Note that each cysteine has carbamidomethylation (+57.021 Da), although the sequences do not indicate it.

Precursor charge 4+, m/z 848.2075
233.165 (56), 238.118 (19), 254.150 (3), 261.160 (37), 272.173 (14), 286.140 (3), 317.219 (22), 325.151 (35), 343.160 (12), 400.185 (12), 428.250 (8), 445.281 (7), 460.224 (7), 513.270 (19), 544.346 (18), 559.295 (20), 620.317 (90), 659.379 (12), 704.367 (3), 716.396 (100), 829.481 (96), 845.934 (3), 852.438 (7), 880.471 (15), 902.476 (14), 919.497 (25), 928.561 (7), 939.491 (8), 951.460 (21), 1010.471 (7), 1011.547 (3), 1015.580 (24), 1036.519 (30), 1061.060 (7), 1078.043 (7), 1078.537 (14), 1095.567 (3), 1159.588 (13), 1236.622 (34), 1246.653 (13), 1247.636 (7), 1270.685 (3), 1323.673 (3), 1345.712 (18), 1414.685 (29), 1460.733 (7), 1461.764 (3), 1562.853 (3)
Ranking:
#1 TLMNVFDKSPLVDKDVFVAPSASVIGDVQIGK (99%)
Modifications: none | Monoisotopic mass: 3388.7952 Da | Precursor mass error: +1.7 ppm | Intensity explained: 46% | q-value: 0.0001 | Observed mass: 3388.801 Da
Assignments: 317.219 -> y3 | 445.281 -> y4 | 544.346 -> y5 | 659.379 -> y6 | 716.396 -> y7 | 829.481 -> y8 | 928.561 -> y9 | 1015.580 -> y10 | 1270.685 -> y13 | 460.224 -> b4 | 559.295 -> b5 | 1036.519 -> b9 | 1246.653 -> b11 | 1345.712 -> b12 | 1460.733 -> b13 | 852.438 -> b15 2+ | 428.250 -> y4-NH3 | 286.140 -> int(IGD) | 343.160 -> int(DVQ) | 400.185 -> int(GDVQ)

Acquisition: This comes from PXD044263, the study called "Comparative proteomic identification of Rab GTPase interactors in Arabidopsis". The biological material was derived from Arabidopsis thaliana. Sample details: strain: Col-0; material: roots; treatment: naphthyl acetic acid; dose: 5 µM; time: 3 days after treatment (17 days growth); medium: 0.3x Murashige and Skoog, 1% sucrose, liquid; extract: anti-GFP co-immunoprecipitation of crosslinked microsomes. Digestion: trypsin. For these measurements the instrument was Q Exactive.